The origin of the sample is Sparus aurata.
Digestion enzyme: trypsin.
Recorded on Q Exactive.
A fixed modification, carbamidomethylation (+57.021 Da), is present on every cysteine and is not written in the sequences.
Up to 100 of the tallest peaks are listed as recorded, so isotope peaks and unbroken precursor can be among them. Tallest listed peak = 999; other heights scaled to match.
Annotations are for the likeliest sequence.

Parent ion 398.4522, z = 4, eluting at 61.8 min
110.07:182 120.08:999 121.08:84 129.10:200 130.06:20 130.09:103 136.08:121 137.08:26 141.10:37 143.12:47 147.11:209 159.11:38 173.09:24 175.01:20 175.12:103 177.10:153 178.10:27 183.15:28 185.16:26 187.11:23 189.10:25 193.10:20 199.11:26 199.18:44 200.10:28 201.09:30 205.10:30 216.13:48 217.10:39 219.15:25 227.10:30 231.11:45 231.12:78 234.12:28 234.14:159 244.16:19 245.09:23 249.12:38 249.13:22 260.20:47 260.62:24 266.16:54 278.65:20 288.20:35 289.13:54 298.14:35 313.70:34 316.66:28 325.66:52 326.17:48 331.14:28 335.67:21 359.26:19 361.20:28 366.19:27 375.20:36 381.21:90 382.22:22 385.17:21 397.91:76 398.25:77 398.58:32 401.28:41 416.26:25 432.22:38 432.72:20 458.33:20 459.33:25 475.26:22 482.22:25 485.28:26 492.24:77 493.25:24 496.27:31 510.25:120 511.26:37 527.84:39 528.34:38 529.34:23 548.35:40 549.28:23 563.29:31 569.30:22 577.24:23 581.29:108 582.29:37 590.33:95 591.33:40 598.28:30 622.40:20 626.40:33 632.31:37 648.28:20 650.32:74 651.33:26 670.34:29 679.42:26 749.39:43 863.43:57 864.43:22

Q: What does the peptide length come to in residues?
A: The peptide has 14 residues.

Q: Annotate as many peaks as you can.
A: Imm-F = 120.08 | y1 = 147.11 | y1-18 = 129.10 | Imm-H = 110.07 | y2 = 234.14 | y4 = 510.25 | y5 = 581.29 | y1-17 = 130.09 | y3 = 381.21 | Imm-F 13C = 121.08 | y4-18 = 492.24 | b6 = 650.32 | b8 = 863.43 | b2 = 266.16 | b6^2 = 325.66 | y2-18 = 216.13 | b7 = 749.39 | b8^2 = 432.22 | SV-28 internal = 159.11 | y4 13C = 511.26 | b6-18 = 632.31 | y5 13C = 582.29 | b7^2 = 375.20 | PEA internal = 298.14 | b5 = 563.29 | PEASVN internal = 598.28 | PE internal = 227.10 | EA internal = 201.09 | b6-18^2 = 316.66 | b7-18^2 = 366.19 | b6 13C = 651.33 | PE-28 internal = 199.11 | y4-18 13C = 493.25 | EA-28 internal = 173.09 | SV internal = 187.11 | b8 13C = 864.43 | b2-17 = 249.13 | y3 13C = 382.22 | PEAS internal = 385.17 | b8^2 13C = 432.72

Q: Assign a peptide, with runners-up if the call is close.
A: KHPEASVNFAEFSK 99%